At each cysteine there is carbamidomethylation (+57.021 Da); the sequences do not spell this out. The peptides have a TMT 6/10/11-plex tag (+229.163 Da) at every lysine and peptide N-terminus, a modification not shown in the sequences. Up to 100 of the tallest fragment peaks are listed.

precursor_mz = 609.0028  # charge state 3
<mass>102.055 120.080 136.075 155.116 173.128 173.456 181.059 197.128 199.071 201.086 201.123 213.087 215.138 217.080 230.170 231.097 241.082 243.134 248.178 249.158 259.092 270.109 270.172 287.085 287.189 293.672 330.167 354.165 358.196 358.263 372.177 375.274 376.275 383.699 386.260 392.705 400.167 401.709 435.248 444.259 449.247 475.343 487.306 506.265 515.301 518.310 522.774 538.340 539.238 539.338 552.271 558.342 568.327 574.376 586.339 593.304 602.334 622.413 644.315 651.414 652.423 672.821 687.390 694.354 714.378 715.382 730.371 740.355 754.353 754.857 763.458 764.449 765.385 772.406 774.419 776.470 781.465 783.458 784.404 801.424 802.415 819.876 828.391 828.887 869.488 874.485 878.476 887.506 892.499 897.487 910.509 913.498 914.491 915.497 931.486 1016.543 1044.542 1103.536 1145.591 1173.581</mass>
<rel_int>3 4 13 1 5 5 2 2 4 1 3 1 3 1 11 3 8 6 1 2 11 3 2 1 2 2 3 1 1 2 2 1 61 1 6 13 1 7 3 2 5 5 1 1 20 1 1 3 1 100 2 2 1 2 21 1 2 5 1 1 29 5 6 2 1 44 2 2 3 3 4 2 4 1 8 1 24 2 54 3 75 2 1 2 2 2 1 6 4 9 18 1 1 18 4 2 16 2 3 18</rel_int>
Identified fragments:
376.28  y1
539.34  y2
270.17  y2^2+
652.42  y3
781.47  y4
910.51  y5
287.19  b1
386.26  b2
515.30  b3
586.34  b4
715.38  b5
802.42  b6
915.50  b7
1044.54  b8
1173.58  b9
763.46  y4-H2O
892.50  y5-H2O
568.33  b4-H2O
784.40  b6-H2O
897.49  b7-H2O
358.26  a2
487.31  a3
558.34  a4
687.39  a5
774.42  a6
887.51  a7
1016.54  a8
1145.59  a9
173.13  internal SI-CO
199.07  internal ES-H2O
201.09  internal EA
201.12  internal SI
215.14  internal IE-CO
217.08  internal ES
231.10  internal EE-CO
241.08  internal EE-H2O
243.13  internal IE
259.09  internal EE
330.17  internal ESI
354.17  internal IEE-H2O
372.18  internal IEE
102.06  imm. E
136.08  imm. Y
230.17  tag ion
Proposed peptide: GVEAESIEELYK - confident, 99%
Modified residues: only the fixed ones
Chemical formula: C76[13C]8H135N15[15N]2O27
Calculated mass: 1823.9922 Da
Mass error: -3.1 ppm
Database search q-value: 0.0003
Order not shown by the fragments: none

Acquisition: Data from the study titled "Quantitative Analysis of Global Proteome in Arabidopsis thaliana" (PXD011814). This one is from Arabidopsis thaliana. Quantitative proteomics of Arabidopsis thaliana seedlings comparing the gr1 mutant with wild type. Samples were TMT 6-plex labelled, pooled and fractionated by high pH reverse-phase HPLC, so each run is one fraction of the mixed sample. Recorded for this sample: material: seedling. Digested with trypsin. Which instrument and fragmentation? Q Exactive and HCD.